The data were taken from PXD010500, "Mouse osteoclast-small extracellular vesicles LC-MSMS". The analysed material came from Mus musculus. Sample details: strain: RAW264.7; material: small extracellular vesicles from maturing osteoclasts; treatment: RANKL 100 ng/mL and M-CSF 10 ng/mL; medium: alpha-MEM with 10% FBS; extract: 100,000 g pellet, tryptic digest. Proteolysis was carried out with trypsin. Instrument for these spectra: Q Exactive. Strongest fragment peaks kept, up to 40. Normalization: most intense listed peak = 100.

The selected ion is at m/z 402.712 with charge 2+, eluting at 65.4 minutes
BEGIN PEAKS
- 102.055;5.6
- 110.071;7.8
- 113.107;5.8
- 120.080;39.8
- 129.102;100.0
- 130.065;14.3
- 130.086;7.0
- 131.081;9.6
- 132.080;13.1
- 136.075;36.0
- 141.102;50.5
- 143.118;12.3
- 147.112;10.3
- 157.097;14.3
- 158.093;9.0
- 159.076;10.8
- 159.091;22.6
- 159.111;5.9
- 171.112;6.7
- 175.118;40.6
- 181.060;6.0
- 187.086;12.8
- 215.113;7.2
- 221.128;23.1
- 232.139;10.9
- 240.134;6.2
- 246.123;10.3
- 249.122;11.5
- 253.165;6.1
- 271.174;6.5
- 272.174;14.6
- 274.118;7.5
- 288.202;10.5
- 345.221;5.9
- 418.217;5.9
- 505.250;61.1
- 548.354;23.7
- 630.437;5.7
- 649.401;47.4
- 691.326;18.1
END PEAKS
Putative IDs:
  KTDDLGR, tentative, 45%
  KTDDIGR, tentative, 45%
Leucine and isoleucine cannot be told apart here.
Observed mass: 803.409 Da
Identified fragments for the first candidate: y1-NH3 at 158.09, y1 at 175.12, y2-NH3 at 215.11, y2 at 232.14, y3 at 345.22